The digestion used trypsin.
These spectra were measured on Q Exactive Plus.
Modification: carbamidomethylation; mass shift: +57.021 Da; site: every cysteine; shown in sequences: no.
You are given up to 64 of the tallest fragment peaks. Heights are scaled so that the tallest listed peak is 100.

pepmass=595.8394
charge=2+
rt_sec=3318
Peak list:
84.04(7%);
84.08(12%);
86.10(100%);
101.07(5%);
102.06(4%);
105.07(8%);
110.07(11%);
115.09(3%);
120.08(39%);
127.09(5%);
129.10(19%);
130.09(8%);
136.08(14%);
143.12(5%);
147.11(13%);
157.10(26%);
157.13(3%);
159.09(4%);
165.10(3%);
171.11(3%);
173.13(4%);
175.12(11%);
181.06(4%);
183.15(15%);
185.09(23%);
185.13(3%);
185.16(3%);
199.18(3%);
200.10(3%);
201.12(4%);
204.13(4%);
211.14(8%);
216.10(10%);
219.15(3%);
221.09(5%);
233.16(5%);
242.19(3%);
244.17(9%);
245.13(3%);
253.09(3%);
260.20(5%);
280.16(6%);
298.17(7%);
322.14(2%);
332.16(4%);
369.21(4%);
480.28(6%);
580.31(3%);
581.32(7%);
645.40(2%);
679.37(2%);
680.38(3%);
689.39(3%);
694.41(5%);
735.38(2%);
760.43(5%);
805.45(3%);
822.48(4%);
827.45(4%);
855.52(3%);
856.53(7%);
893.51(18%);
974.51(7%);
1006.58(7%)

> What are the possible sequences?
SPIAQLTGYLK - good

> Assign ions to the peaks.
86.10 imm. L/I
157.10 a_2
185.09 b_2
129.10 y_1-18
893.51 y_8
183.15 PI-28 internal
136.08 imm. Y
147.11 y_1
84.08 imm. K-17
130.09 y_1-17
211.14 PI internal
1006.58 y_9
84.04 imm. Q-17
298.17 b_3
581.32 y_5
480.28 y_4
280.16 b_3-18
694.41 y_6
260.20 y_2
101.07 imm. Q
221.09 GY internal
822.48 y_7
369.21 b_4
157.13 IA-28 internal
185.13 IA internal
200.10 AQ internal
805.45 y_7-17
242.19 y_2-18
322.14 TGY internal

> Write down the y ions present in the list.
y1, y2, y4, y5, y6, y7, y8 and y9.

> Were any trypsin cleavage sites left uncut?
No, none.